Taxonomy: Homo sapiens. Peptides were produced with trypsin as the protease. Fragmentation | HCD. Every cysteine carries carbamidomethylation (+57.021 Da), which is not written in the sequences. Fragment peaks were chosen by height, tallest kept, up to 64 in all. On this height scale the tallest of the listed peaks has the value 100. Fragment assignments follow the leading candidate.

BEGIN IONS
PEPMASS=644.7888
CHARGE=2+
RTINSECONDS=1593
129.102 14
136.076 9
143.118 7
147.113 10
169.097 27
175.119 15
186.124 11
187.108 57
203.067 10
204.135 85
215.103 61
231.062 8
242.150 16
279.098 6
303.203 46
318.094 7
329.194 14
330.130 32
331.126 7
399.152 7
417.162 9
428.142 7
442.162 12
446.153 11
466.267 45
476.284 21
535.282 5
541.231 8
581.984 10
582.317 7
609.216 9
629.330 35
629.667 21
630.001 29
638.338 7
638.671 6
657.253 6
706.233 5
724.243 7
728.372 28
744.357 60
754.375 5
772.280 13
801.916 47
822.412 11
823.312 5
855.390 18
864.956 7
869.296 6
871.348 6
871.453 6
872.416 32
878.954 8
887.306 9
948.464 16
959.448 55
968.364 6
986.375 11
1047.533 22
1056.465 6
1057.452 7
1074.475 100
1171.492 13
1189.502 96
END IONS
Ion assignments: 147.113 (y1 +K); 204.135 (y2 +G); 303.203 (y3 +V); 466.267 (y4 +Y); 629.330 (y5 +Y); 744.357 (y6 +D); 872.416 (y7 +Q); 959.448 (y8 +S); 1074.475 (y9 +D); 1189.502 (y10 +D); 215.103 (b2 +VD); 330.130 (b3 +D); 417.162 (b4 +S); 823.312 (b7 +QDY); 986.375 (b8 +Y); 129.102 (y1-H2O); 186.124 (y2-H2O); 855.390 (y7-NH3); 1056.465 (y9-H2O); 1057.452 (y9-NH3); 1171.492 (y10-H2O); 399.152 (b4-H2O); 968.364 (b8-H2O); 187.108 (a2); 203.067 (internal-DS); 231.062 (internal-DD); 279.098 (internal-DY); 318.094 (internal-DDS); 331.126 (internal-DSQ); 442.162 (internal-DYY); 446.153 (internal-DDSQ); 541.231 (internal-DYYV); 136.076 (imm. Y)
Ranking:
#1 VDDSQDYYVGK (0.99)
Formula: C56H81N13O22
Share of listed intensity explained: 69%
Cleavages seen: 10 of 10
Species: Homo sapiens
Neutral mass: 1287.563 Da